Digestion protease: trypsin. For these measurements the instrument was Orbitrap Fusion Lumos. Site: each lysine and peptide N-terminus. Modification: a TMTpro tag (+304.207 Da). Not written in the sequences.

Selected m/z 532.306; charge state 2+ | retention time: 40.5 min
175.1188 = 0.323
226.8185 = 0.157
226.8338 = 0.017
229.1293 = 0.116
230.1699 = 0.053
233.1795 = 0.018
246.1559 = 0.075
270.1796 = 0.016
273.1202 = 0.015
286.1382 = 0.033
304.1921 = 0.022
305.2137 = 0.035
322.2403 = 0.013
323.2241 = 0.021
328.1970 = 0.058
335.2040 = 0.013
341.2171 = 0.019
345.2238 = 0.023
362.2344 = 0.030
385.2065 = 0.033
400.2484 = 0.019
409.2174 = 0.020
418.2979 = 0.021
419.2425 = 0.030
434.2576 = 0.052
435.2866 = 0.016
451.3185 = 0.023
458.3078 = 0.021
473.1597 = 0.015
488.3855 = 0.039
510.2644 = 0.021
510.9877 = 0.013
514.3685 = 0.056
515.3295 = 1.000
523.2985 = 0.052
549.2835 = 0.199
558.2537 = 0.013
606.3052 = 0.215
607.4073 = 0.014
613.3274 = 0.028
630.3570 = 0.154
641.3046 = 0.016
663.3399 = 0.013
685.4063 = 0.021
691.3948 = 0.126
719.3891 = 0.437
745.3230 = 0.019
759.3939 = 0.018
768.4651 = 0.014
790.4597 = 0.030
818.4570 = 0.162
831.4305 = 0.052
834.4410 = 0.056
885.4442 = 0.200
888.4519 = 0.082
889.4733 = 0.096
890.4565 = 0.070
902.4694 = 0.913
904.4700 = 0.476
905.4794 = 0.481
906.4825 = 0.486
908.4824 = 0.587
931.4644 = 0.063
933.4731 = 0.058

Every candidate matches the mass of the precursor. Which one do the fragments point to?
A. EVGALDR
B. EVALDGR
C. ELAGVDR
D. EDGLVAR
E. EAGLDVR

D; EDGLVAR.

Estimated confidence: 99%
Annotation: 515.33 y5 | 719.39 b4 | 175.12 y1 | 606.31 b3 | 549.28 b2 | 818.46 b5 | 630.36 y6 | 691.39 a4 | 229.13 y2-NH3 | 246.16 y2 | 328.20 y3-NH3 | 434.26 b1 | 523.30 prec-H2O^2+ | 305.21 tag ion | 286.14 int DGL | 385.21 int DGLV | 790.46 a5 | 613.33 y6-NH3 | 345.22 y3 | 458.31 y4 | 341.22 int GLVA | 270.18 int GLV